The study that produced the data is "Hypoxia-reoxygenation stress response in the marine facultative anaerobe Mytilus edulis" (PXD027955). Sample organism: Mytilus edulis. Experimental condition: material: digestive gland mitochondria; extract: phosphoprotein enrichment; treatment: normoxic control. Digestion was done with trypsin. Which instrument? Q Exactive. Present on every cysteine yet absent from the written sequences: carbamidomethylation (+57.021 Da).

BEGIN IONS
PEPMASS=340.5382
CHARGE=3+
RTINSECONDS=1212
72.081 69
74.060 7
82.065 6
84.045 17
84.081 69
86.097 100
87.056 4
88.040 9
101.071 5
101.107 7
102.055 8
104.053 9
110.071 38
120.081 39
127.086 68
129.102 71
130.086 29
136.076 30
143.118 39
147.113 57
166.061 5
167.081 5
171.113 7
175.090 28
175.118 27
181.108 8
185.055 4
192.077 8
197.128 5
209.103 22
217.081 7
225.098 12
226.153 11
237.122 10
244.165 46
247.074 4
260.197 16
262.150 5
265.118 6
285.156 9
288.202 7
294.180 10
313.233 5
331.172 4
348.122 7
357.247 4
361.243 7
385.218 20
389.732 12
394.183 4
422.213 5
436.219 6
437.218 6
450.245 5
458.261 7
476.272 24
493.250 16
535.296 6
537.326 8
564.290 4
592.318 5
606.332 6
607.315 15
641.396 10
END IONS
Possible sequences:
  AVAHANVLPK (0.99)
Mods: none
Formula: C46H78N14O12
Bonds covered: 8 of 9
Measured neutral mass: 1018.593 Da
Peaks accounted for: 72.081 [imm V]; 74.060 [y1++]; 84.081 [imm K-NH3]; 86.097 [imm L/I]; 87.056 [imm N]; 101.107 [imm K]; 110.071 [imm H]; 129.102 [y1-H2O]; 130.086 [y1-NH3]; 143.118 [a2]; 147.113 [y1]; 171.113 [b2]; 226.153 [y2-H2O]; 244.165 [y2]; 285.156 [ANV internal]; 357.247 [y3]; 389.732 [y7++]; 394.183 [AHAN internal]; 422.213 [HANV internal]; 450.245 [b5]; 564.290 [b6]; 641.396 [y6]